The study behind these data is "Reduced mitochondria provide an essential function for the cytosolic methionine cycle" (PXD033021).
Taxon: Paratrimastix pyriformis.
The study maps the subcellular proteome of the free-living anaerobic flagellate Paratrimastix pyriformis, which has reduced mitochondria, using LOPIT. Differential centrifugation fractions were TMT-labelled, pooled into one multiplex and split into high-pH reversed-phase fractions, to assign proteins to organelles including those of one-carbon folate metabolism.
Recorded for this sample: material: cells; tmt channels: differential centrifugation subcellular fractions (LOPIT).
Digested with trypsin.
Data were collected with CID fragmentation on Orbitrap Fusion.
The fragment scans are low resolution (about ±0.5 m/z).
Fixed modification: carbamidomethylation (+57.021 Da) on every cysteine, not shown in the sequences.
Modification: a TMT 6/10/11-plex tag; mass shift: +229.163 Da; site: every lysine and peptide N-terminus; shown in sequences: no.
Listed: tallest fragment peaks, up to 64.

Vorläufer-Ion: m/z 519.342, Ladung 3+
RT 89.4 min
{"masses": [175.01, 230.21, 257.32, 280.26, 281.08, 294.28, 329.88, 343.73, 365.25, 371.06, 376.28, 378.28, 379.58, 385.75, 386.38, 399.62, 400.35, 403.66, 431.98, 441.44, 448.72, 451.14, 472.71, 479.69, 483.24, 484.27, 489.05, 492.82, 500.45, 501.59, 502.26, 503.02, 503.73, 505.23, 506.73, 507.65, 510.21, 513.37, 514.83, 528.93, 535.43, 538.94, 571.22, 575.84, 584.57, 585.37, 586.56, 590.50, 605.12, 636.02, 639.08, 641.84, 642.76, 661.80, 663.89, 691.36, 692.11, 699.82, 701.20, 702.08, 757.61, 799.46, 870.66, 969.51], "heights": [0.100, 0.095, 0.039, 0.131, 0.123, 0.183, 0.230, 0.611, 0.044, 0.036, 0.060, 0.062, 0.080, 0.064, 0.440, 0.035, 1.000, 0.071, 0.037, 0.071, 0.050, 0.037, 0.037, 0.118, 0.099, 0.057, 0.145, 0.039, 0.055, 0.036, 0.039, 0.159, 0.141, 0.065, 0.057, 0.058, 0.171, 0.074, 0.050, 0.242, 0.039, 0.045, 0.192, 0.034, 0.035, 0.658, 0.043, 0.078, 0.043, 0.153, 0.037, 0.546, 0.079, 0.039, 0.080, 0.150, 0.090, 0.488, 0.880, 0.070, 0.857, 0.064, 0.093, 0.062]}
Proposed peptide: KVLPCIIVR
Match confidence: 99%
Mods: only the fixed ones
Molecular formula: C66[13C]8H132N16[15N]2O15S
Monoisotopic mass: 1555.0049 Da
Intensity explained: 46%
Bond coverage: 7 of 8
From protein: 60S ribosomal protein L23 (PAPYR_3987, A0ABQ8UN69)
Taxon: Paratrimastix pyriformis
Precursor neutral mass: 1555.004 Da
Order not shown by the fragments: P4-C5
Labelled peaks: y1 +R (175.01), y4 +IIV (500.45), y6 +PC (757.61), y6^2 (379.58), y7 +L (870.66), b1^2 +K (294.28), b2^2 +V (343.73), b3^2 +L (400.35), b5^2 +PC (528.93), b6^2 +I (585.37), b7^2 +I (641.84), b8^2 +V (691.36), y2-NH3 (257.32)